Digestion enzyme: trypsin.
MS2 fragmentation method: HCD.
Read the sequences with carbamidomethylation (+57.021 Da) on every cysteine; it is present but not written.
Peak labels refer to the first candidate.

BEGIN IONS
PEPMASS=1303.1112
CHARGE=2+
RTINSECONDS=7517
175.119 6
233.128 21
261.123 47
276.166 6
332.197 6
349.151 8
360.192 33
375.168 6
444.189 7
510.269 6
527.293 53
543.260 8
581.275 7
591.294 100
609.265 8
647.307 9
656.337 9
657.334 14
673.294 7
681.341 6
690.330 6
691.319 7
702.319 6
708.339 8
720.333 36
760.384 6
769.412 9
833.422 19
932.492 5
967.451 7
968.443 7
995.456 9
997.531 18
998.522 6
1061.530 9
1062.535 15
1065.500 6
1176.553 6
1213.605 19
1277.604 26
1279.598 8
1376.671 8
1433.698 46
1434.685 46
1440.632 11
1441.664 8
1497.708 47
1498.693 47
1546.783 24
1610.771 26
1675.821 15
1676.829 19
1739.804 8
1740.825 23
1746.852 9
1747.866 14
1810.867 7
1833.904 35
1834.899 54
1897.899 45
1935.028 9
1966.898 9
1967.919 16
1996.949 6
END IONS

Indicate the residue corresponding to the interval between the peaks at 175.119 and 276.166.
For a gap of 101.047, the match is threonine (T), with residue mass 101.048.

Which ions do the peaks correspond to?
mz,ion
175.12,y1 +R
276.17,y2 +T
591.29,y5 +PAM[Oxidation]
720.33,y6 +E
833.42,y7 +I
932.49,y8 +V
1061.53,y9 +E
1176.55,y10 +D
1277.60,y11 +T
1497.71,y13 +GY
1610.77,y14 +L
1739.80,y15 +E
1810.87,y16 +A
1897.90,y17 +S
1996.95,y18 +V
349.15,b3 +FSN
609.27,b5 +PY
708.34,b6 +V
995.46,b9 +SAE
527.29,y5-CH4SO
656.34,y6-CH4SO
702.32,y6-H2O
997.53,y9-CH4SO
1213.61,y11-CH4SO
1376.67,y12-CH4SO
1433.70,y13-CH4SO
1546.78,y14-CH4SO
1675.82,y15-CH4SO
1746.85,y16-CH4SO
690.33,b6-H2O
691.32,b6-NH3
581.28,a5
967.45,a9
360.19,internal-PYV
375.17,internal-NPY
647.31,internal-PYVSAE
1676.83,y15-CH4SO 13C
1747.87,y16-CH4SO 13C

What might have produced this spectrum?
FSNPYVSAELGYTDEVIEPAM[Oxidation]TR
Certainty: 99%